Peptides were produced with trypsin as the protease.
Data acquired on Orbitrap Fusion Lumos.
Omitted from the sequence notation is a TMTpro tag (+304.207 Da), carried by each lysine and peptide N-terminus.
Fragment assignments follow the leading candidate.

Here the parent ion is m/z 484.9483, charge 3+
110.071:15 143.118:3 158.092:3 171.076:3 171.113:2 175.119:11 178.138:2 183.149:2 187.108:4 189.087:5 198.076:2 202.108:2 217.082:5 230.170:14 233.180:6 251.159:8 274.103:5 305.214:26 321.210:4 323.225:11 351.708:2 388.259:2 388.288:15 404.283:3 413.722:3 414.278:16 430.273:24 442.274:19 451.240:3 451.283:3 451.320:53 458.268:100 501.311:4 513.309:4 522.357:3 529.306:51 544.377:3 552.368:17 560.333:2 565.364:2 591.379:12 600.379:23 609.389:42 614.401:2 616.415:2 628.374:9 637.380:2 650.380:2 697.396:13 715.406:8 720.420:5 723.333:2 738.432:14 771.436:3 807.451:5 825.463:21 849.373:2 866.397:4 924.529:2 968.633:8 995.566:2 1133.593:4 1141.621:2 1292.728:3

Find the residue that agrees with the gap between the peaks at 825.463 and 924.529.
That is a gap of 99.066, so it matches valine (V) (residue mass 99.068).

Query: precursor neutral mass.
1451.823 Da, i.e. (m/z − 1.00728) × 3.

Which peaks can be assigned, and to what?
b1+ (458.268), y1+ (451.320), b2+ (529.306), y3+ (609.389), intact tag (305.214), a1+ (430.273), a3+ (600.379), y5+ (825.463), y2+ (552.368), imm(H) (110.071), y4+ (738.432), b4-H2O+ (697.396), y3-H2O+ (591.379), b3+ (628.374), b4+ (715.406), int(SE-CO) (189.087), y4-H2O+ (720.420), int(SEG) (274.103), y5-H2O+ (807.451), int(SE) (217.082), a2+ (501.311), int(VS) (187.108), b5-H2O++ (413.722), int(AV-CO) (143.118), b6++ (451.240), int(AV) (171.113), y6+ (924.529), y7+ (995.566)

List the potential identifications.
H[Oxidation]AVSEGTK [90%]

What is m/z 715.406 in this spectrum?
m/z 715.406 corresponds to b4+, i.e. the first 4 residues (HAVS), charge 1+.

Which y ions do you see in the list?
y1, y2, y3, y4, y5, y6 and y7.

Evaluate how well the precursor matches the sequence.
Calculated m/z 484.9483 implies an error of +0.1 ppm.